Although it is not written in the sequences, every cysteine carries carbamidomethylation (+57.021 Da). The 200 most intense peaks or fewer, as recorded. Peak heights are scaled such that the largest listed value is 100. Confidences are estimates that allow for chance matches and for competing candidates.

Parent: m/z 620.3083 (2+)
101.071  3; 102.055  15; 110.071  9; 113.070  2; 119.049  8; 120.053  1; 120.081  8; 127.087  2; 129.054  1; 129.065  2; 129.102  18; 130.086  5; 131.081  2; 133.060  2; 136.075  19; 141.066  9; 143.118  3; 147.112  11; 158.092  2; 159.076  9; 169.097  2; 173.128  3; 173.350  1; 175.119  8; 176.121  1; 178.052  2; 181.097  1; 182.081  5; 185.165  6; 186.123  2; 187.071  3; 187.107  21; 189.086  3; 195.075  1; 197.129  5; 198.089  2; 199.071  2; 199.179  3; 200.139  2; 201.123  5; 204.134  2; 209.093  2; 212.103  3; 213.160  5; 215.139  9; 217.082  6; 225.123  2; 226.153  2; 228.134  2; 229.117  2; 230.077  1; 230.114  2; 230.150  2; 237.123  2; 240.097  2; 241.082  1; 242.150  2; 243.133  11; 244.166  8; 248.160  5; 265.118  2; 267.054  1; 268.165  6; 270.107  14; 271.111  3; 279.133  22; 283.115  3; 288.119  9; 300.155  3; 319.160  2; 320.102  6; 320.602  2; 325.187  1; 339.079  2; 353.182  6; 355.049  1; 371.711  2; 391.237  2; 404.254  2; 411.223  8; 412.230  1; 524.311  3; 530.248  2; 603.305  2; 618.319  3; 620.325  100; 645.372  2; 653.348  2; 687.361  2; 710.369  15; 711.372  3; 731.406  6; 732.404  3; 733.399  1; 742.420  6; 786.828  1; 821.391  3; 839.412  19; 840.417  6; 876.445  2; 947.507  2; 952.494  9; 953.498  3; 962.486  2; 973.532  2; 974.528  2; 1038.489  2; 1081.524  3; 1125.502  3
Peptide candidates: {"ASELQ(deam)GELYTK": "secure"}
Formula: C54H86N12O21
Calculated monoisotopic mass: 1238.6030 Da
Mass error: -0.8 ppm
Matched intensity: 33%
From protein: Vacuolin-A (vacA, O15706)
Order not fixed by the main ion series: A1-S2
Peak identities: 147.112 is y1, 248.160 is y2, 411.223 is y3, 524.311 is y4, 653.348 is y5, 710.369 is y6, 839.412 is y7, 952.494 is y8, 159.076 is b2, 288.119 is b3, 530.248 is b5, 129.102 is y1-H2O, 130.086 is y1-NH3, 230.150 is y2-H2O, 141.066 is b2-H2O, 270.107 is b3-H2O, 131.081 is a2, 300.155 is int. LQ(deam)G, 102.055 is Imm-E, 136.075 is Imm-Y, 271.111 is b3-H2O+i, 412.230 is y3+i, 711.372 is y6+i, 840.417 is y7+i, 953.498 is y8+i

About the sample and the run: The study's record names Dictyostelium discoideum and Salmonella enterica subsp. enterica serovar Typhimurium str. 14028S. Sample conditions: fraction: gel slice 4. The protein sample was treated with trypsin for digestion. Spectra were recorded on Q Exactive using HCD fragmentation.